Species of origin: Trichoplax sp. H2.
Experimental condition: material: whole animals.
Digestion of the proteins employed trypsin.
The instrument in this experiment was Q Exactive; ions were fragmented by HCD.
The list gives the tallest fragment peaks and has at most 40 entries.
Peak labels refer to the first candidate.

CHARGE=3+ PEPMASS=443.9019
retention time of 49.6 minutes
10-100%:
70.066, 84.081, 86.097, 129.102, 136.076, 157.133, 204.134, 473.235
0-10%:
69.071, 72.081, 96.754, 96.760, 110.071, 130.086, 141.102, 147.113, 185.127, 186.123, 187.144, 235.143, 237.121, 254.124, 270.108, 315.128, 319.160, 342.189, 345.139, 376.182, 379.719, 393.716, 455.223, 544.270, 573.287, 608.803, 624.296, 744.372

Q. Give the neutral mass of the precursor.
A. Mass (neutral) 1328.684 Da, computed as (m/z − 1.00728) × 3.

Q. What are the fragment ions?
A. y1 +K (147.11); y2 +G (204.13); y3 +D (319.16); y4 +G (376.18); y5 +P (473.24); y5²⁺ (237.12); y6 +A (544.27); y11²⁺ (573.29); y12²⁺ +A (608.80); b2 +IA (185.13); b7²⁺ (393.72); y1-H2O (129.10); y1-NH3 (130.09); y2-H2O (186.12); y5-H2O (455.22); a2 (157.13); internal PGD (270.11); internal ANR (342.19); P immonium (70.07); K-NH3 immonium (84.08); L/I immonium (86.10); Y immonium (136.08)

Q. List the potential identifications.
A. {"IANRPAYAPGDGK": "99%"}

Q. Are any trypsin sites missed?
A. No, none.